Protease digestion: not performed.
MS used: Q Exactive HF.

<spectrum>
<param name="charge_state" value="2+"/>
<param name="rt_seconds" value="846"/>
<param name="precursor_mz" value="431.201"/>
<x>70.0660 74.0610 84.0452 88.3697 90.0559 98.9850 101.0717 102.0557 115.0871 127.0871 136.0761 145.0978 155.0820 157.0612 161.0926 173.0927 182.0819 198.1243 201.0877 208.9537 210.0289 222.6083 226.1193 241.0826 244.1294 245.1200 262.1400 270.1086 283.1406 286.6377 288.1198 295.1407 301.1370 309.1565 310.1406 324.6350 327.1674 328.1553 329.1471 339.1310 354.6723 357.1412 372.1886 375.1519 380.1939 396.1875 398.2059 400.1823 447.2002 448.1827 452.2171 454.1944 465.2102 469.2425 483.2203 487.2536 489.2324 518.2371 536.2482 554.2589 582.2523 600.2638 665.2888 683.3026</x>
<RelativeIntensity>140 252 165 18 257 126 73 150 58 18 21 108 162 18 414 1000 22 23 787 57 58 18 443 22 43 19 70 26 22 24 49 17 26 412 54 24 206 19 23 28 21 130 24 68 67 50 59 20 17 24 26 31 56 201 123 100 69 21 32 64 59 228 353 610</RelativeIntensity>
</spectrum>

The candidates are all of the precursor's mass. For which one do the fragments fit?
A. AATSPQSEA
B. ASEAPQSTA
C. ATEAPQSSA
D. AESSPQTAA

D fits best. Ion types: b and y; matched: 2 for A, 2 for B, 3 for C and 8 for D.

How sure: 99%
Ion assignments: 90.0559 y1, 161.0926 y2, 262.1400 y3, 487.2536 y5, 201.0877 b2, 288.1198 b3, 375.1519 b4, 600.2638 b6, 244.1294 y3-H2O, 372.1886 y4-H2O, 469.2425 y5-H2O, 270.1086 b3-H2O, 357.1412 b4-H2O, 454.1944 b5-H2O, 582.2523 b6-H2O, 683.3026 b7-H2O, 173.0927 a2, 198.1243 int PQ-CO, 226.1193 int PQ, 309.1565 int PQT-H2O, 327.1674 int PQT, 398.2059 int PQTA, 400.1823 int SSPQ, 70.0660 immonium P, 74.0610 immonium T, 84.0452 immonium E-H2O, 101.0717 immonium Q, 102.0557 immonium E